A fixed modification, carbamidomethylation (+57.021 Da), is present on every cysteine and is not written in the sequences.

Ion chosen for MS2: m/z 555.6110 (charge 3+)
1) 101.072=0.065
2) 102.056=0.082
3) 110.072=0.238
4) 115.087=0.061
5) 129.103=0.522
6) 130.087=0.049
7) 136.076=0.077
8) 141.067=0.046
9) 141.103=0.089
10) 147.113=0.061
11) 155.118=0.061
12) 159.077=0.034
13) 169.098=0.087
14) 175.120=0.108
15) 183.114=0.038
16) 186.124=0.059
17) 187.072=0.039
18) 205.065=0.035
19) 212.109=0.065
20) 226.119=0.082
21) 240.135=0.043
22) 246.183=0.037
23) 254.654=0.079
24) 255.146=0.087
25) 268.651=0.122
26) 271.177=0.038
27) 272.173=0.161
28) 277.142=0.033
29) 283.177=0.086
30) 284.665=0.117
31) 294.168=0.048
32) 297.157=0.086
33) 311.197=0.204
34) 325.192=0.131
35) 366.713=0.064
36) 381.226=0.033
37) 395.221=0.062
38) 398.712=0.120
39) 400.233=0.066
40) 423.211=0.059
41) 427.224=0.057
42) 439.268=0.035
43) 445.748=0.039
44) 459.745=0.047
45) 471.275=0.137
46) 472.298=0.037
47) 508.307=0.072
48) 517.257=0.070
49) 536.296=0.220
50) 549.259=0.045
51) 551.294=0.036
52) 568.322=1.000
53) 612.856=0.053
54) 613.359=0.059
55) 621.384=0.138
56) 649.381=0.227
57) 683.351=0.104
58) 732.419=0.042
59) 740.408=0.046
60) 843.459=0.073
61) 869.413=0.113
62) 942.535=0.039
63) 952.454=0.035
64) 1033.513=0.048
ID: HRELIM[Oxidation]GEDPAQPR
Probability correct: 99%
Competing matches: none
Modifications: oxidation on M6 | Molecular formula: C69H113N23O23S | Theoretical neutral mass: 1663.8100 Da | Error: +0.7 ppm | Intensity explained: 64% | Bond coverage: 11 of 13 | Neutral mass: 1663.811 Da | Residues the ladder does not order: H1-R2, P10-A11
Ion assignments:
| m/z | ion |
|---|---|
| 175.120 | y1 |
| 272.173 | y2 |
| 400.233 | y3 |
| 568.322 | y5 |
| 284.665 | y5++ |
| 683.351 | y6 |
| 869.413 | y8 |
| 294.168 | b2 |
| 423.211 | b3 |
| 212.109 | b3++ |
| 536.296 | b4 |
| 268.651 | b4++ |
| 649.381 | b5 |
| 325.192 | b5++ |
| 398.712 | b6++ |
| 427.224 | b7++ |
| 549.259 | b9++ |
| 255.146 | y2-NH3 |
| 551.294 | y5-NH3 |
| 952.454 | y9-CH4SO |
| 277.142 | b2-NH3 |
| 732.419 | b6-CH4SO |
| 1033.513 | b9-CH4SO |
| 395.221 | a3 |
| 621.384 | a5 |
| 141.103 | internal-PA-CO |
| 159.077 | internal-GE-CO |
| 169.098 | internal-PA |
| 187.072 | internal-GE |
| 205.065 | internal-M[Oxidation]G |
| 226.119 | internal-QP |
| 297.157 | internal-PAQ |
| 101.072 | Q immonium |
| 102.056 | E immonium |
| 110.072 | H immonium |

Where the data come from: The sample material stems from Homo sapiens. Sample details: material: peripheral blood mononuclear cells; treatment: inflammatory stimulation plus dexamethasone; extract: nuclear proteins; method: Q Exactive LC-MS/MS. Digestion: trypsin. For these spectra the fragmentation method was HCD.